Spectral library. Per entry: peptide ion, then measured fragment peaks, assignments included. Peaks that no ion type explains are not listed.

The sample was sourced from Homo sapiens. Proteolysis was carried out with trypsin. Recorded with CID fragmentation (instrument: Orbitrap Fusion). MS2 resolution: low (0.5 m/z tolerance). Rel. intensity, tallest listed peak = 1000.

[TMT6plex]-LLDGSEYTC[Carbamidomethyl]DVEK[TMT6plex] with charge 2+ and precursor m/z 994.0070
picco 343.2: 92 (b1)
picco 376.2: 137 (y1)
picco 456.1: 97 (b2)
picco 505.3: 49 (y2)
picco 571.3: 738 (b3)
picco 586.2: 76 (y3-H2O)
picco 604.3: 271 (y3)
picco 715.5: 89 (b5)
picco 719.3: 50 (y4)
picco 826.3: 53 (b6-H2O)
picco 844.4: 189 (b6)
picco 879.5: 192 (y5)
picco 980.5: 178 (y6)
picco 984.9: 230 (precursor-H2O++)
picco 1007.5: 94 (b7)
picco 1108.7: 93 (b8)
picco 1143.5: 283 (y7)
picco 1272.4: 92 (y8)
picco 1383.6: 473 (b10)
picco 1384.5: 76 (b10 isotope)
picco 1398.5: 51 (y10-H2O)
picco 1416.6: 1000 (y10)
picco 1417.7: 133 (y10 isotope)
picco 1482.7: 104 (b11)
picco 1483.6: 46 (b11 isotope)
picco 1531.6: 201 (y11)
picco 1611.7: 274 (b12)
picco 1612.7: 49 (b12 isotope)
Reliability: 99%